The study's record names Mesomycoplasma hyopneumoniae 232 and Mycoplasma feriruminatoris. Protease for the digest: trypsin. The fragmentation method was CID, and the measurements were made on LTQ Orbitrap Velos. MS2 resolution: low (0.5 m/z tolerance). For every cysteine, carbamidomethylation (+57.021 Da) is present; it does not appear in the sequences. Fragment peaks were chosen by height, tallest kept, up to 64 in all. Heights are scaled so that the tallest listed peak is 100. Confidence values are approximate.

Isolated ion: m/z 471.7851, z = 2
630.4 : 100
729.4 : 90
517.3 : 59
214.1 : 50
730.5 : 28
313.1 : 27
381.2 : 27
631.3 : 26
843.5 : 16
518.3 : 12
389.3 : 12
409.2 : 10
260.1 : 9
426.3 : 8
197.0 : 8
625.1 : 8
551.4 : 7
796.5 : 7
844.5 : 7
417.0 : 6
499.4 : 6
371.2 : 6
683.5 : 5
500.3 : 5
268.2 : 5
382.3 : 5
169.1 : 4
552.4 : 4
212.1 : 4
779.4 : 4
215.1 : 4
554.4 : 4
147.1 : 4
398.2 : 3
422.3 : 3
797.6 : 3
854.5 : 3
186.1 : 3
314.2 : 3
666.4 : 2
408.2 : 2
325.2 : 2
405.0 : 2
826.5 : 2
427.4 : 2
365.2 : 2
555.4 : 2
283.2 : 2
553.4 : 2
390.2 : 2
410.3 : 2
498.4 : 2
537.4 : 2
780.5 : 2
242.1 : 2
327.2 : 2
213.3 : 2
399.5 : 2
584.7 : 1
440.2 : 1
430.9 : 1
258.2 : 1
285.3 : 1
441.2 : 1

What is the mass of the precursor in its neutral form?
941.556 Da = 2 × (m/z − 1.00728).

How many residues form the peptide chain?
Peptide length = 8 residues.

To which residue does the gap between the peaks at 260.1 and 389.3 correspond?
The gap amounts to 129.2; the matching residue is glutamate (E) at residue mass 129.0.

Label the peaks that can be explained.
y1+ (147.1), a2+ (186.1), b2-NH3+ (197.0), b2+ (214.1), y2+ (260.1), b3+ (313.1), y3-H2O+ (371.2), y3+ (389.3), y3+ M+1 (390.2), b4-H2O+ (408.2), b4-NH3+ (409.2), b4-NH3+ M+1 (410.3), y7++ (422.3), b4+ (426.3), b4+ M+1 (427.4), y4-H2O+ (499.4), y4+ (517.3), y4+ M+1 (518.3), b5+ (554.4), y5+ (630.4), y5+ M+1 (631.3), b6-NH3+ (666.4), b6+ (683.5), y6+ (729.4), y6+ M+1 (730.5), b7-NH3+ (779.4), b7-NH3+ M+1 (780.5), b7+ (796.5), b7+ M+1 (797.6), y7-NH3+ (826.5), y7+ (843.5), y7+ M+1 (844.5)

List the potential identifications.
VNVIQEIK - near certain, 99%

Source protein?
Transcription elongation factor GreA (greA, Q5ZZL8, Mesomycoplasma hyopneumoniae), residues 32 to 39.

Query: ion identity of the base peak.
The signal at m/z 630.4 corresponds to y5+, namely the last 5 residues (IQEIK), charge 1+.